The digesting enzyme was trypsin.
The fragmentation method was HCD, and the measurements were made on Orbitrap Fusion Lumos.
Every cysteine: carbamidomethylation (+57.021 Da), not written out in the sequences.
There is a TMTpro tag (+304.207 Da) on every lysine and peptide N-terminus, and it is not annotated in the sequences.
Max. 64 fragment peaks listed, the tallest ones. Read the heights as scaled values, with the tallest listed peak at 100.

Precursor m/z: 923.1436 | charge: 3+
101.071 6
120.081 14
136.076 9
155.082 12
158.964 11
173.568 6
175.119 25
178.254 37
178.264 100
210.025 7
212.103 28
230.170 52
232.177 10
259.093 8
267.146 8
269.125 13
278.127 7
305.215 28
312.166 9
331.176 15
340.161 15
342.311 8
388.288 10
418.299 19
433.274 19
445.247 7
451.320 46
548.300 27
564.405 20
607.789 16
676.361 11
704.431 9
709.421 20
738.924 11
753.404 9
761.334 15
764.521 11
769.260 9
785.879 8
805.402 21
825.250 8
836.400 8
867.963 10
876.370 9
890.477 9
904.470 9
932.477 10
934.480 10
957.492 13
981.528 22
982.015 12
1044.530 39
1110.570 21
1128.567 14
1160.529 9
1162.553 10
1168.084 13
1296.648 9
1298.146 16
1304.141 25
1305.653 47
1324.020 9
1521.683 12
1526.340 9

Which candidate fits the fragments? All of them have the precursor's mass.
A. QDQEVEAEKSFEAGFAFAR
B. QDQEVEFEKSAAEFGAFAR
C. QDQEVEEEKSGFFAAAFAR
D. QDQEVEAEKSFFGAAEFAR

C, that is, QDQEVEEEKSGFFAAAFAR.

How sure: firm
Explained peaks: 1044.530 -> y10; 305.215 -> tag ion; 548.300 -> b2; 175.119 -> y1; 805.402 -> b4; 1110.570 -> y17^2; 433.274 -> b1; 120.081 -> immonium F; 1168.084 -> y18^2; 957.492 -> y9; 982.015 -> y15^2; 738.924 -> y11^2; 676.361 -> b3; 932.477 -> y14^2; 934.480 -> b11^2; 867.963 -> y13^2; 1162.553 -> b7; 904.470 -> b5; 753.404 -> y7; 101.071 -> immonium Q